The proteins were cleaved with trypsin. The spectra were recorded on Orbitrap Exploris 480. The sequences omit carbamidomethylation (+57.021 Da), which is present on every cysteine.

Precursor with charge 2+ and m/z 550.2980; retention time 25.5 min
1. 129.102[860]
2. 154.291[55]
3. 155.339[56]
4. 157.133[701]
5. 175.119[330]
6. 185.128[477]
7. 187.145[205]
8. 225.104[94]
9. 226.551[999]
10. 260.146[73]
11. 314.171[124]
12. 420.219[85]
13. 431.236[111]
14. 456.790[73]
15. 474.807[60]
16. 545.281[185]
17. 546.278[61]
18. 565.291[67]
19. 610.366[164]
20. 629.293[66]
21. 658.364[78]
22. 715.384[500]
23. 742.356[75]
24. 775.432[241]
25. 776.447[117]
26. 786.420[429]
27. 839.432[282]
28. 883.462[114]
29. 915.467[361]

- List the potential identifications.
  1) ALEAGLNANAR: secure, 99%

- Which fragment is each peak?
    157.133 a2
  175.119 y1
  185.128 b2
  314.171 b3
  431.236 y4
  545.281 y5
  658.364 y6
  715.384 y7
  786.420 y8
  915.467 y9